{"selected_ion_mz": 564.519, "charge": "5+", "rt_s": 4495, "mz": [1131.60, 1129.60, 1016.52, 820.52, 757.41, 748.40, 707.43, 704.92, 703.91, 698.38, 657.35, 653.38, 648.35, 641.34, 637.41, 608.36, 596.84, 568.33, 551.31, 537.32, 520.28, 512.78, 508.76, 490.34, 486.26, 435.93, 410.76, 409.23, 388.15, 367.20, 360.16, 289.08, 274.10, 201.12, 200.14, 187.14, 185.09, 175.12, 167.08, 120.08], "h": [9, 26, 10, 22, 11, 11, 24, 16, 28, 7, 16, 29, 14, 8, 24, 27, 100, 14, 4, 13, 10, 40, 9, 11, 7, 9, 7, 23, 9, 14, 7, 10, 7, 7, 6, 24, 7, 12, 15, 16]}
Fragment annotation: 175.12 -> y1; 409.23 -> y3; 537.32 -> y4; 608.36 -> y5; 707.43 -> y6; 820.52 -> y7; 410.76 -> y7²⁺; 568.33 -> y10²⁺; 596.84 -> y11²⁺; 653.38 -> y12²⁺; 435.93 -> y12³⁺; 703.91 -> y13²⁺; 641.34 -> b5; 1016.52 -> b8; 508.76 -> b8²⁺; 1129.60 -> b9; 657.35 -> b11²⁺; 757.41 -> b13²⁺; 648.35 -> b11-H2O²⁺; 748.40 -> b13-H2O²⁺; 167.08 -> int PS-H2O; 185.09 -> int PS; 200.14 -> int AK; 201.12 -> int VT; 274.10 -> int GDT; 120.08 -> F immonium
Candidate: DKHLFIDFLPSVTLGDTVLVAKPHR [confident, 99%]
Modified residues: none
Monoisotopic mass: 2817.5541 Da
Bonds covered: 14 of 24
From protein: Mitochondrial dynamics protein MIEF1 (MIEF1, Q9NQG6)
Residues: 305-329
Order taken from the database: D1-F5, I6-F8, P10-S11, D16-V18, P23-H24

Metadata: Sample source (organism): Homo sapiens. Conditions of this sample: strain: Jurkat; extract: K-GG peptide immunoprecipitation; method: SILAC triple labelling (light/medium/heavy), basic reversed-phase fractionation; fraction: basic reversed-phase fraction 1. For digestion, trypsin was used. The fragmentation method was HCD.